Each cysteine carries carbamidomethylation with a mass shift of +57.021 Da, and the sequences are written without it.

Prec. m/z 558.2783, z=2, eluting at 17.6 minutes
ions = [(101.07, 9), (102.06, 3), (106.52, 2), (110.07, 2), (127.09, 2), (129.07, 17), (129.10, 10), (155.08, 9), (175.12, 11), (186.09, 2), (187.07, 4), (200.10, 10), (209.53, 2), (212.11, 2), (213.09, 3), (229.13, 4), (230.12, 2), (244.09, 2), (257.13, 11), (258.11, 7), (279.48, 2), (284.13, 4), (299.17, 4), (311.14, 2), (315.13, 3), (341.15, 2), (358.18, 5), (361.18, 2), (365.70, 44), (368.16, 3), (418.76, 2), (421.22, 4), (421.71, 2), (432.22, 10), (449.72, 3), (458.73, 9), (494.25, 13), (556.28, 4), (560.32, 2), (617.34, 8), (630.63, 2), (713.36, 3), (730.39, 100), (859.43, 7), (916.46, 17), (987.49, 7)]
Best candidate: QQAAREQER (50%)
Identified fragments:
a1: 101.07
immonium E: 102.06
y1: 175.12
a2: 229.13
b2: 257.13
b3-NH3: 311.14
y7-H2O^2+: 421.22
y7-NH3^2+: 421.71
y3: 432.22
y8^2+: 494.25
y7: 859.43
y8: 987.49

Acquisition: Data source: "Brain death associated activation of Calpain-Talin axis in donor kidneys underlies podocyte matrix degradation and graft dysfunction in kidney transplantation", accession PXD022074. Species sampled: Homo sapiens. Experimental condition: run type: fraction series; material: kidney cortex biopsy, pooled; fraction: gel slice 11. The proteins had been digested by trypsin. MS/MS acquired on Q Exactive HF.